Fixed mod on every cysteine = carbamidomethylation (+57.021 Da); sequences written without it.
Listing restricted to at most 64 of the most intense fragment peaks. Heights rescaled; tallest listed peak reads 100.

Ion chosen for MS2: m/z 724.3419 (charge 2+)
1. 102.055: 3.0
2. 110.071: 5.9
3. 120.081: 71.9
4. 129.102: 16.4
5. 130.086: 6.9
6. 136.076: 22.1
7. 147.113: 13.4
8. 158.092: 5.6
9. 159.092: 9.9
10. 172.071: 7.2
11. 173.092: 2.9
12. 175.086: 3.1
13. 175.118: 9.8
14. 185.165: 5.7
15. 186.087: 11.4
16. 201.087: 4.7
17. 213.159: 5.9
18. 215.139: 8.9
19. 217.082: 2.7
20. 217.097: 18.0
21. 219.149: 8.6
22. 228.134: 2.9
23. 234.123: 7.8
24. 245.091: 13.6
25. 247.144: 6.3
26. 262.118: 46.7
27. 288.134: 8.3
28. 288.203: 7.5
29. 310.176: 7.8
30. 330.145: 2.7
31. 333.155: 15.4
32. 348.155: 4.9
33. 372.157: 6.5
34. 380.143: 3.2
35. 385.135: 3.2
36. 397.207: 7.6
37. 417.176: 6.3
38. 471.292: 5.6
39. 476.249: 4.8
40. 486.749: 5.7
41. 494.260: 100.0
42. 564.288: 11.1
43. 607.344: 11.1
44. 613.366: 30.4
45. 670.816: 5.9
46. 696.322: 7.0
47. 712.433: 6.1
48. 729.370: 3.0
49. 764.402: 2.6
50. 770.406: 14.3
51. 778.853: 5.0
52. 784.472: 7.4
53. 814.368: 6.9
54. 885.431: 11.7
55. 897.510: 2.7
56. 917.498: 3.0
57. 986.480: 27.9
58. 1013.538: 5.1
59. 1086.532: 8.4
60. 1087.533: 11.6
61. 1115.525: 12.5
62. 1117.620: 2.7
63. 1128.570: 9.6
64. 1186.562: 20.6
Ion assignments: 147.11 [y1]; 310.18 [y2]; 397.21 [y3]; 494.26 [y4]; 607.34 [y5]; 770.41 [y6]; 885.43 [y7]; 986.48 [y8]; 1115.53 [y9]; 1186.56 [y10]; 262.12 [b2]; 333.16 [b3]; 129.10 [y1-H2O]; 130.09 [y1-NH3]; 476.25 [y4-H2O]; 245.09 [b2-NH3]; 234.12 [a2]; 158.09 [NA-CO internal]; 173.09 [AE-CO internal]; 186.09 [NA internal]; 201.09 [AE internal]; 217.08 [TD internal]; 330.15 [PSY-H2O internal]; 348.16 [PSY internal]; 380.14 [TDY internal]; 102.06 [Imm-E]; 120.08 [Imm-F]; 136.08 [Imm-Y]
Possible peptides:
1. FNAETDYLPSYK (99%)
PTMs: none; Elemental formula: C67H94N14O22; Intensity explained: 64%; Neutral mass: 1446.669 Da; Residues the ladder does not order: F1-N2

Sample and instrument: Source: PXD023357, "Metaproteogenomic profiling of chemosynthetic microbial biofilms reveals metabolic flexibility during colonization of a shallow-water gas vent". Recorded for this sample: organism: microbial mat metagenome (Epsilon- and Gammaproteobacteria); material: filamentous microbial biofilm; setting: shallow-water marine gas vent, about 3 m depth; extract: total protein, Laemmli buffer and urea, in-gel trypsin digest; method: label-free nanoLC-MS/MS, C18, Q Exactive HF, data-dependent acquisition. Protease: trypsin.